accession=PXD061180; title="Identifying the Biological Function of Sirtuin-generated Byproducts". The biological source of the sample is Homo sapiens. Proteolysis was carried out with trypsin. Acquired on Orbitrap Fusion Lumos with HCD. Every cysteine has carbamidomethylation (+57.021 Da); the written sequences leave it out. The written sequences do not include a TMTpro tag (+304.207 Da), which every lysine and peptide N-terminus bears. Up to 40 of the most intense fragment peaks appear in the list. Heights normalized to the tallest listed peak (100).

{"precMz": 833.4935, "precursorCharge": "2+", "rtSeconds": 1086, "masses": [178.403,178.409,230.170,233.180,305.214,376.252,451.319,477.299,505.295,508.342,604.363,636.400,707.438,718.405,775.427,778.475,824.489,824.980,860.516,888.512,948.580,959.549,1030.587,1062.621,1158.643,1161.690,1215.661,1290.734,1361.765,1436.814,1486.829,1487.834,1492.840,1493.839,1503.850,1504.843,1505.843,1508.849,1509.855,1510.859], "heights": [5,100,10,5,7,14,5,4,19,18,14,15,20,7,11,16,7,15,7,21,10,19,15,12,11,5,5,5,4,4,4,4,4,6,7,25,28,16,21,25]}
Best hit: AEVNGLAAQGK (prob. 99%)
PTMs: only the fixed ones
Calculated mass: 1664.9707 Da
Precursor mass error: +1.1 ppm
Bond coverage: 10 of 10
From protein: Fructose-bisphosphate aldolase C (ALDOC, P09972)
Position in protein: 332-342
Neutral mass: 1664.972 Da
Order not shown by the fragments: none
Ion assignments: 888.512 -> b6+, 707.438 -> y4+, 505.295 -> b2+, 959.549 -> b7+, 508.342 -> y2+, 778.475 -> y5+, 636.400 -> y3+, 1030.587 -> b8+, 824.980 -> prec-NH3++, 604.363 -> b3+, 376.252 -> b1+, 1062.621 -> y8+, 775.427 -> b5+, 1158.643 -> b9+, 948.580 -> y7+, 860.516 -> a6+, 718.405 -> b4+, 824.489 -> prec-H2O++, 305.214 -> whole tag, 1290.734 -> y10+, 451.319 -> y1+, 1215.661 -> b10+, 1161.690 -> y9+, 477.299 -> a2+